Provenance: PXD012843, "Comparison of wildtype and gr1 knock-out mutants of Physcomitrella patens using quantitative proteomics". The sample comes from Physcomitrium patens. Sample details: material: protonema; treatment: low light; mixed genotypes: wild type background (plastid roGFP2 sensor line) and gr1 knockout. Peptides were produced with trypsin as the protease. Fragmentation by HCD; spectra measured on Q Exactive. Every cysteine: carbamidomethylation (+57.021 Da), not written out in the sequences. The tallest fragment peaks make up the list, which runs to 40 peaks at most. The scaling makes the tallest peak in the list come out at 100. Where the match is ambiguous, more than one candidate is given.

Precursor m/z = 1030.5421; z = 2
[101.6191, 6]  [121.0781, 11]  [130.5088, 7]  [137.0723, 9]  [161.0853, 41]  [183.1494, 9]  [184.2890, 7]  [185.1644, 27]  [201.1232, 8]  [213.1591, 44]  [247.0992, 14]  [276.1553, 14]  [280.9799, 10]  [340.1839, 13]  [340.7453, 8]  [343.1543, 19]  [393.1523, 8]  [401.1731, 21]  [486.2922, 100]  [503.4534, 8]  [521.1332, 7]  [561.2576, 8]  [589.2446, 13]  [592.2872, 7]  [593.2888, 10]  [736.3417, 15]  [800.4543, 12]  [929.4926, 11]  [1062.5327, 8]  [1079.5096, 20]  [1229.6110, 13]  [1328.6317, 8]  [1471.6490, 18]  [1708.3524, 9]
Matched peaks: 276.1553 is y2 +EK | 486.2922 is y4 +PL | 800.4543 is y7 +SQV | 929.4926 is y8 +E | 1229.6110 is y10 +NW | 213.1591 is b2 +VL | 185.1644 is a2 | 201.1232 is internal-LS | 340.1839 is internal-PLE
Best hit: VLLSGDFVNWESQVPLEK (good, 90%)
Modified residues: none | Monoisotopic mass: 2059.0626 Da | Precursor error: +3.4 ppm | Explained intensity: 44% | Protein match: AMP-activated protein kinase glycogen-binding domain-containing protein (LOC112276432, A0A2K1L204) | Protein positions: 111-128 | Observed mass: 2059.070 Da | Residues whose order the peaks leave open: V1-L2, L3-V8, N9-W10, S12-V14, P15-L16, E17-K18